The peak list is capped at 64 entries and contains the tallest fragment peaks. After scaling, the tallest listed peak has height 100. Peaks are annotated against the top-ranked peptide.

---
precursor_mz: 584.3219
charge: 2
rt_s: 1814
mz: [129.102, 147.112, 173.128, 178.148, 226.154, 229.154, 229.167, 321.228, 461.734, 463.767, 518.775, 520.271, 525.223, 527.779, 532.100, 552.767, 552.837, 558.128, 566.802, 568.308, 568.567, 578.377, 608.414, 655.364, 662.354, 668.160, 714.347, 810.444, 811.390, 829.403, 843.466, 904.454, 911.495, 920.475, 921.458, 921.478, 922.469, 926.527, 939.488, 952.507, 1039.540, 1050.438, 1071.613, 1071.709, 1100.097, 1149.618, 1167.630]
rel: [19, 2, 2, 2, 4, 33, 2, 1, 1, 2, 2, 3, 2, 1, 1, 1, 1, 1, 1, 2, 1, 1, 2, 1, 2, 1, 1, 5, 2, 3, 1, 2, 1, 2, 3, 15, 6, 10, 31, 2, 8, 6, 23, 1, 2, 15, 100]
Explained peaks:
229.154 → y2
829.403 → y7
1039.540 → y9
520.271 → y9++
226.154 → b2
568.308 → b5
810.444 → b7
939.488 → b8
518.775 → b9++
811.390 → y7-H2O
321.228 → b3-H2O
921.478 → b8-H2O
922.469 → b8-NH3
461.734 → b8-NH3++
911.495 → a8
1167.630 → parent
Top hit: KPINDNKEPL (99%)
Chemical formula: C51H86N14O17
Precursor error: -0.2 ppm
Matched intensity: 65%
Bond coverage: 7 of 9
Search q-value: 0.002
Protein: Platelet endothelial cell adhesion molecule (PECAM1, P16284)
Position in protein: 675-684
Protein's organism: Homo sapiens
Observed mass: 1166.629 Da
Order taken from the database: N4-D5, N6-K7

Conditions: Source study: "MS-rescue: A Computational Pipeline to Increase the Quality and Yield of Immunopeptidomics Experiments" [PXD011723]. The sample was prepared from Homo sapiens. Enzyme: none (no digestion step). What were the spectra measured on? Orbitrap Fusion Lumos.